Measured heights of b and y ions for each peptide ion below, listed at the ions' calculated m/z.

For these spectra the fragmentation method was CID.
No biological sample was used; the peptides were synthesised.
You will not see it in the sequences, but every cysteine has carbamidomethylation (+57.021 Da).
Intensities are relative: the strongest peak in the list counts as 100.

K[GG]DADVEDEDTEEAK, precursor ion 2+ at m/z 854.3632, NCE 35
(347.193,5) <y3>
(358.172,22) <b2>
(411.180,4) <y7²⁺>
(429.209,14) <b3>
(476.235,5) <y4>
(508.712,6) <b8²⁺>
(544.236,23) <b4>
(577.283,32) <y5>
(643.305,41) <b5>
(681.271,2) <b11²⁺>
(692.310,19) <y6>
(772.347,26) <b6>
(821.352,36) <y7>
(887.374,19) <b7>
(936.379,47) <y8>
(1016.417,11) <b8>
(1065.422,100) <y9>
(1131.444,20) <b9>
(1164.490,59) <y10>
(1232.491,5) <b10>
(1279.517,41) <y11>
(1350.554,59) <y12>
(1361.534,9) <b11>
(1465.581,9) <y13>
(1490.577,14) <b12>
(1561.614,9) <b13>

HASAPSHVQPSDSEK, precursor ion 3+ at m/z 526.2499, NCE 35
(209.103,4) <b2>
(276.155,2) <y2>
(283.127,4) <y5²⁺>
(296.135,31) <b3>
(331.653,3) <y6²⁺>
(344.662,52) <b7²⁺>
(363.187,35) <y3>
(367.172,17) <b4>
(394.196,38) <b8²⁺>
(395.682,3) <y7²⁺>
(445.217,8) <y8²⁺>
(458.225,61) <b9²⁺>
(464.225,19) <b5>
(478.214,12) <y4>
(506.752,4) <b10²⁺>
(513.746,20) <y9²⁺>
(550.268,4) <b11²⁺>
(551.257,8) <b6>
(557.262,4) <y10²⁺>
(565.246,4) <y5>
(605.789,79) <y11²⁺>
(607.781,34) <b12²⁺>
(641.307,84) <y12²⁺>
(651.297,7) <b13²⁺>
(662.299,100) <y6>
(684.823,2) <y13²⁺>
(688.316,21) <b7>
(715.818,9) <b14²⁺>
(787.385,7) <b8>
(790.358,23) <y7>
(889.426,16) <y8>
(915.443,9) <b9>
(1026.485,2) <y9>
(1113.517,3) <y10>
(1210.570,1) <y11>

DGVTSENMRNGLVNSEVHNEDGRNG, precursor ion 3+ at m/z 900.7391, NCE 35
(272.124,2) <b3>
(346.183,2) <y3>
(373.172,4) <b4>
(403.205,84) <y4>
(449.692,35) <y8²⁺>
(499.226,18) <y9²⁺>
(518.232,24) <y5>
(552.741,4) <b10²⁺>
(563.747,6) <y10²⁺>
(581.251,10) <b11²⁺>
(589.246,6) <b6>
(607.263,12) <y11²⁺>
(637.793,8) <b12²⁺>
(647.274,24) <y6>
(664.285,16) <y12²⁺>
(687.328,10) <b13²⁺>
(703.289,4) <b7>
(713.819,18) <y13²⁺>
(744.349,20) <b14²⁺>
(761.317,86) <y7>
(770.361,12) <y14²⁺>
(787.865,12) <b15²⁺>
(798.872,14) <y15²⁺>
(834.330,20) <b8>
(852.386,6) <b16²⁺>
(855.893,16) <y16²⁺>
(933.944,10) <y17²⁺>
(970.450,49) <b18²⁺>
(990.431,10) <b9>
(997.445,31) <y9>
(999.464,22) <y18²⁺>
(1027.471,22) <b19²⁺>
(1056.485,22) <y19²⁺>
(1091.993,29) <b20²⁺>
(1104.474,8) <b10>
(1121.007,18) <y20²⁺>
(1126.487,16) <y10>
(1149.506,100) <b21²⁺>
(1161.495,8) <b11>
(1164.523,29) <y21²⁺>
(1178.017,2) <b22²⁺>
(1213.519,14) <y11>
(1215.047,27) <y22²⁺>
(1274.579,16) <b12>
(1327.562,20) <y12>
(1373.648,22) <b13>
(1426.631,6) <y13>
(1487.691,4) <b14>
(1703.765,6) <b16>
(1802.834,8) <b17>

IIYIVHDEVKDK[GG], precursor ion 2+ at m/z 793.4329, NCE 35
(227.175,3) <b2>
(376.183,7) <y2>
(390.239,35) <b3>
(492.741,14) <y7²⁺>
(503.323,17) <b4>
(504.278,18) <y3>
(542.275,13) <y8²⁺>
(598.817,12) <y9²⁺>
(602.391,10) <b5>
(603.346,13) <y4>
(663.359,5) <b11²⁺>
(680.349,96) <y10²⁺>
(732.389,17) <y5>
(736.891,17) <y11²⁺>
(739.450,18) <b6>
(847.416,43) <y6>
(854.477,12) <b7>
(983.520,11) <b8>
(984.474,100) <y7>
(1082.588,18) <b9>
(1083.543,77) <y8>
(1196.627,15) <y9>
(1325.710,5) <b11>
(1359.690,14) <y10>